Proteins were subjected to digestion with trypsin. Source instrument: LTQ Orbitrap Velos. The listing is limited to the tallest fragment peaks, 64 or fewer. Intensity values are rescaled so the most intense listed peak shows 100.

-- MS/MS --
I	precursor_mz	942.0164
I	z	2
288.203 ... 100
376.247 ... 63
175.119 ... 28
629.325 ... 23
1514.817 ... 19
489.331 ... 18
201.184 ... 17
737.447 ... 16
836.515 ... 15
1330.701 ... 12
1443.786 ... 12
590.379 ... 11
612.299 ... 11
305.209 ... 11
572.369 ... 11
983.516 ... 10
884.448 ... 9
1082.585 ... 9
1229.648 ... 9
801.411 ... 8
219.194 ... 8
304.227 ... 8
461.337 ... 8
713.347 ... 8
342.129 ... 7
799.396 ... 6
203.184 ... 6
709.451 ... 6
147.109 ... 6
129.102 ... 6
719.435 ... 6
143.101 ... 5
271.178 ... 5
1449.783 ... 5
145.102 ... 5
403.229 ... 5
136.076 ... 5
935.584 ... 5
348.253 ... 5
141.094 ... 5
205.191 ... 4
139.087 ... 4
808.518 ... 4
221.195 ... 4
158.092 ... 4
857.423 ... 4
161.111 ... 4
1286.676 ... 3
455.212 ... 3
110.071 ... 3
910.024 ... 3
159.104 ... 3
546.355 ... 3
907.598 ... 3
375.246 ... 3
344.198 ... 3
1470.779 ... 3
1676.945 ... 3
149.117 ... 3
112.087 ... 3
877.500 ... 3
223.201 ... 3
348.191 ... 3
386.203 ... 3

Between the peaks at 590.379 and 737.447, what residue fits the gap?
The difference is 147.068, which corresponds to phenylalanine (F), residue mass 147.068.

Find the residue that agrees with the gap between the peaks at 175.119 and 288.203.
The two peaks differ by 113.084; this matches leucine or isoleucine (L/I), residue mass 113.084.

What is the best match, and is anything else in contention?
(+304.21)-ALTFVVM(+15.99)ATPEDLR [almost certain]

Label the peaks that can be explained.
mz,ion
175.12,y_1 +R
288.20,y_2 +L
403.23,y_3 +D
629.33,y_5 +PE
801.41,y_7 +AT
376.25,b_1 +(+304.21)-A
489.33,b_2 +L
590.38,b_3 +T
737.45,b_4 +F
836.52,b_5 +V
935.58,b_6 +V
158.09,y_1-NH3
271.18,y_2-NH3
386.20,y_3-NH3
612.30,y_5-NH3
713.35,y_6-NH3
884.45,y_8-CH4SO
983.52,y_9-CH4SO
1082.59,y_10-CH4SO
1229.65,y_11-CH4SO
1330.70,y_12-CH4SO
1443.79,y_13-CH4SO
572.37,b_3-H2O
719.44,b_4-H2O
348.25,a_1
461.34,a_2
709.45,a_4
808.52,a_5
342.13,int. PED
348.19,int. TFV
455.21,int. PEDL
112.09,imm R-NH3
305.21,cleaved tag